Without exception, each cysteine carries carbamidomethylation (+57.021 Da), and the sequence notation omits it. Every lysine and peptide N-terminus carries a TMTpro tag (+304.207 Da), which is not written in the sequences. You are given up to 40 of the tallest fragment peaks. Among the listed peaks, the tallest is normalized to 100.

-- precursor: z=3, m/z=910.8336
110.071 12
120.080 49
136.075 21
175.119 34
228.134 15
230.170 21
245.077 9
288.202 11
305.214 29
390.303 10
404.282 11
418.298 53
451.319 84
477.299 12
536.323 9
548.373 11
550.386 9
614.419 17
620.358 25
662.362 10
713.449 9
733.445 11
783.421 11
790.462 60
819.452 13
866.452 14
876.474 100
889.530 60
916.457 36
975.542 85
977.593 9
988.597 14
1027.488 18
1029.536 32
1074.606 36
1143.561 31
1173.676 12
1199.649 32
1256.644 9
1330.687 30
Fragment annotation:
175.119: y1 +R
288.202: y2 +L
916.457: y8
1029.536: y9 +L
1199.649: y11 +GL
1330.687: y12 +M
477.299: b2 +AT
819.452: b5 +LND
876.474: b6 +G
975.542: b7 +V
1074.606: b8 +V
1173.676: b9 +V
228.134: int. LN
305.214: cleaved tag
ID: ATLNDGVVVQVMGLLSNNNQALR
Estimated probability: 99%
Competing matches: none
Modified residues: only the fixed ones; Molecular formula: C110[13C]7H201N33[15N]2O37S; Precursor error: -1.1 ppm; Intensity explained: 44%; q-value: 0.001; Protein's organism: Mus musculus; Measured neutral mass: 2729.479 Da; Order not shown by the fragments: A1-T2, L3-D5, Q10-V11, G13-L14, S16-A21

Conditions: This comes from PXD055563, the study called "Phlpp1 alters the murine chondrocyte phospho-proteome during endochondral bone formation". Species: Mus musculus. Conditions of this sample: material: chondrocytes; extract: total protein (unenriched); fraction: 08. For digestion, trypsin was used. Mass spectrometer used: Orbitrap Fusion Lumos.